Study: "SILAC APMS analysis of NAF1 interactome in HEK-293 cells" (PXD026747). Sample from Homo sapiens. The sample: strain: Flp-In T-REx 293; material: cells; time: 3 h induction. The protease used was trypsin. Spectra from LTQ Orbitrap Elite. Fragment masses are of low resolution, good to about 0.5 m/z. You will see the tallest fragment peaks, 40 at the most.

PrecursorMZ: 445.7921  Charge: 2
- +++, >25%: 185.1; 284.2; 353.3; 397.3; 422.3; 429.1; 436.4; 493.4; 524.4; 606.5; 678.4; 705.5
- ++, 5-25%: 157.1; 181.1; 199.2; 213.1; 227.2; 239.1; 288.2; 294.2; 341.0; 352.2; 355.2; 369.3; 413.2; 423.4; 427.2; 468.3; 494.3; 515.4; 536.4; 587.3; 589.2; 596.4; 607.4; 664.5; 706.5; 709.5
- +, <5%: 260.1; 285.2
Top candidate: LLQIIER(+6.02) (weak, 55%)
Observed mass: 889.570 Da
Assigned peaks: precursor-H2O++ (436.4) | y5 (664.5) | b4 (468.3) | y4 (536.4) | y1 (181.1) | b3 (355.2) | b2 (227.2) | a2 (199.2)